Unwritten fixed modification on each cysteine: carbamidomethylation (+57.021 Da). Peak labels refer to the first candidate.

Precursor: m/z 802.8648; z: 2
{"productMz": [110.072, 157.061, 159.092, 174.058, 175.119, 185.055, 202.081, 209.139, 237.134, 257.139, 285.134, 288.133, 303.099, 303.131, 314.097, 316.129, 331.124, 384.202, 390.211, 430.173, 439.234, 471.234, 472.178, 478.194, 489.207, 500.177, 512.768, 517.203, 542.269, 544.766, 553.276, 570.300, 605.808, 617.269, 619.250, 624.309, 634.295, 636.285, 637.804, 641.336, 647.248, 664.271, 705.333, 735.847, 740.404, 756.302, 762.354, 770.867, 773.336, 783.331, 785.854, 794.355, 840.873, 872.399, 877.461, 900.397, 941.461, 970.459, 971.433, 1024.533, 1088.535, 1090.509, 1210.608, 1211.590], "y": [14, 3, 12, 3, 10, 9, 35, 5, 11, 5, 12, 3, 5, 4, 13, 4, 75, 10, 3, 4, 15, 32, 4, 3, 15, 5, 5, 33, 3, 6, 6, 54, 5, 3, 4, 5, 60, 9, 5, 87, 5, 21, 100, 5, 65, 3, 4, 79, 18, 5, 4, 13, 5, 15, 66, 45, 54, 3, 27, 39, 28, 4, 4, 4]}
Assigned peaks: y1 175.12 | y3 390.21 | y5 634.30 | y6 705.33 | y8 941.46 | y8^2 471.23 | y9 1088.54 | y9^2 544.77 | y10^2 637.80 | b2 202.08 | b3 331.12 | b4 517.20 | b5 664.27 | b7 900.40 | b8 971.43 | y5-CH4SO 570.30 | y5-NH3 617.27 | y6-CH4SO 641.34 | y7-CH4SO 740.40 | y8-CH4SO 877.46 | y8-CH4SO^2 439.23 | y9-CH4SO 1024.53 | y9-CH4SO^2 512.77 | y10-CH4SO 1210.61 | y10-CH4SO^2 605.81 | b2-NH3 185.06 | b3-NH3 314.10 | b4-NH3 500.18 | b5-NH3 647.25 | a3 303.13 | a4 489.21 | a7 872.40 | precursor-CH4SO^2 770.87 | precursor-NH3^2 794.36 | internal-HV-CO 209.14 | internal-HV 237.13 | internal-FH-CO 257.14 | internal-FH 285.13 | internal-EW-CO 288.13 | internal-EW 316.13 | internal-FHV 384.20 | internal-NEW 430.17 | imm. H 110.07 | imm. W 159.09
ID: SNEWFHVAPM(ox)NTR, 99%
Chemical formula: C70H101N21O21S
Calculated mass: 1603.7202 Da
Intensity explained: 92%
Source protein: Kelch-like protein 2 (KLHL2, O95198)
Location: 424-436
Residues the ladder does not order: S1-N2, H6-V7, P9-M10, N11-T12

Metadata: The sample was sourced from Homo sapiens. The proteins underwent trypsin digestion. For these spectra the fragmentation method was HCD.